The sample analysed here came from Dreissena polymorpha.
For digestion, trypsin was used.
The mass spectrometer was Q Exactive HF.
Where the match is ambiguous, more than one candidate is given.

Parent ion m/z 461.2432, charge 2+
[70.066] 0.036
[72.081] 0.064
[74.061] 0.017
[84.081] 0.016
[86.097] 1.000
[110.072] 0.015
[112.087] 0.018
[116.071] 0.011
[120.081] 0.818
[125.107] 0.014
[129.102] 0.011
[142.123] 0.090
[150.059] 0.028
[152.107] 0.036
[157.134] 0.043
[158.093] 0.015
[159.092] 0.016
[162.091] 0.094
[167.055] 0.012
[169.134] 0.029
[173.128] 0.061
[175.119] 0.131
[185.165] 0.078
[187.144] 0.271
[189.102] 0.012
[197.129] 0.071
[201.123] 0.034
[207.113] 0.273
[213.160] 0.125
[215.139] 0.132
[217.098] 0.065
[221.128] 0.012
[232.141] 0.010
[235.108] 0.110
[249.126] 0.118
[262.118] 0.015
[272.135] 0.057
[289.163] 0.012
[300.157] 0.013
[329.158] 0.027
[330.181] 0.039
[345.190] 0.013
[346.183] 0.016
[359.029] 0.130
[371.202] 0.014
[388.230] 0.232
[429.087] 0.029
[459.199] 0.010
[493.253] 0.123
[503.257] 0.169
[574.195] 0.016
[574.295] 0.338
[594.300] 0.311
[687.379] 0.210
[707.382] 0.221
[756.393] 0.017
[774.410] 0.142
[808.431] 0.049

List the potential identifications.
FSLADVNR (confidence 99%)

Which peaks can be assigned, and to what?
72.081 = imm(V) | 86.097 = imm(L/I) | 112.087 = imm(R-NH3) | 120.081 = imm(F) | 158.093 = y1-NH3 | 173.128 = internal SL-CO | 175.119 = y1 | 201.123 = internal SL | 207.113 = a2 | 217.098 = b2-H2O | 235.108 = b2 | 272.135 = y2-NH3 | 289.163 = y2 | 300.157 = internal LAD | 330.181 = b3-H2O | 371.202 = y3-NH3 | 388.230 = y3 | 503.257 = y4 | 574.295 = y5 | 687.379 = y6 | 756.393 = y7-H2O | 774.410 = y7
Looks chimeric with: LTITFNGR (2+, m/z 461.26): 215.139 = b2 | 232.141 = y2 | 346.183 = y3 | 493.253 = y4 | 594.300 = y5 | 707.382 = y6 | 808.431 = y7